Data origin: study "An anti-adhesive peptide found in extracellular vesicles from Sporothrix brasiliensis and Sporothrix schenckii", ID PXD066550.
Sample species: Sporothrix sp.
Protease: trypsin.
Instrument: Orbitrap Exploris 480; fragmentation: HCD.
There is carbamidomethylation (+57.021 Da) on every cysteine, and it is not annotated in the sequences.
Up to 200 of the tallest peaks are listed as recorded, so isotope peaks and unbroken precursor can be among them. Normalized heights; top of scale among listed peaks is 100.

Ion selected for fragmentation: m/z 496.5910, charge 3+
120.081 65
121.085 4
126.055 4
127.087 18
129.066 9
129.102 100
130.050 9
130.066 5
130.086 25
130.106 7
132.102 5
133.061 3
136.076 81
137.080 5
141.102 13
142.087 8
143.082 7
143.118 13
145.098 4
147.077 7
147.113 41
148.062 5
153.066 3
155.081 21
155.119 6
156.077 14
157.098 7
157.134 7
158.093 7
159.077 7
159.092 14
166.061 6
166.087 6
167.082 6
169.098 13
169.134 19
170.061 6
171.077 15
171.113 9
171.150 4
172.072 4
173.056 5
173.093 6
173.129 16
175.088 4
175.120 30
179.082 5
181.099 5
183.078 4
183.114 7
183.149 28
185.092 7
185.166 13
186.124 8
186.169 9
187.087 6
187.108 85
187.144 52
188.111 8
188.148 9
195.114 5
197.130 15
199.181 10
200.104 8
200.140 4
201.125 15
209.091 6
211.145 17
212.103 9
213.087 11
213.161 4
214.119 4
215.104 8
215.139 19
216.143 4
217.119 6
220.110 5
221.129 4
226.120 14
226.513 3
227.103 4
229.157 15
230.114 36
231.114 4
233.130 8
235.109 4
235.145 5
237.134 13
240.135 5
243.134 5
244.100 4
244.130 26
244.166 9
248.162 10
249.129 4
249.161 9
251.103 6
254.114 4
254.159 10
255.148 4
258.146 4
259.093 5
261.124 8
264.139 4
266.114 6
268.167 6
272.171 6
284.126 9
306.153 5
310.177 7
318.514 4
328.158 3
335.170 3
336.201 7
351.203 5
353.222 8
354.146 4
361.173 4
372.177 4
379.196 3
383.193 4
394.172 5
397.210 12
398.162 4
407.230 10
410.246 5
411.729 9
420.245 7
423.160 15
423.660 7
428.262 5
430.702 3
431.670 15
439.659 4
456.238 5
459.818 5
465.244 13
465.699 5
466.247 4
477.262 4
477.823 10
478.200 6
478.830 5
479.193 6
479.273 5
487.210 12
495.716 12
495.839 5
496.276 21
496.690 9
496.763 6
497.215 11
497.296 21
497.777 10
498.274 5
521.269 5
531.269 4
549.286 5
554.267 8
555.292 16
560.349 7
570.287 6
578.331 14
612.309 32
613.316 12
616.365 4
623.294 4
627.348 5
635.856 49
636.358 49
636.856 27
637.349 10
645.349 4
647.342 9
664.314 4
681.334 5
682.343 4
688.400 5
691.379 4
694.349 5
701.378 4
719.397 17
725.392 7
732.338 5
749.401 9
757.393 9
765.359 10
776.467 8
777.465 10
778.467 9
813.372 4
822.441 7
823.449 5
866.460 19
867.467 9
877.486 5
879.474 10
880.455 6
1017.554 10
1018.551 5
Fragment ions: y1 = 147.113; y2 = 310.177; y3 = 407.230; y4 = 570.287; y6 = 813.372; b2 = 237.134; b3 = 336.201; b4 = 465.244; b4 2+ = 233.130; b5 = 578.331; y1-H2O = 129.102; y1-NH3 = 130.086; y2-NH3 2+ = 147.077; y5-NH3 = 681.334; imm(Y) = 136.076; imm(Y) M+1 = 137.080; b4 M+1 = 466.247; y5-NH3 M+1 = 682.343
Ranked matches:
1. VHVELPDQYPYK [firm, 99%]
Mods: none | Monoisotopic mass: 1486.7456 Da | Matched intensity: 17% | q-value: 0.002 | Order taken from the database: V1-H2, D7-Q8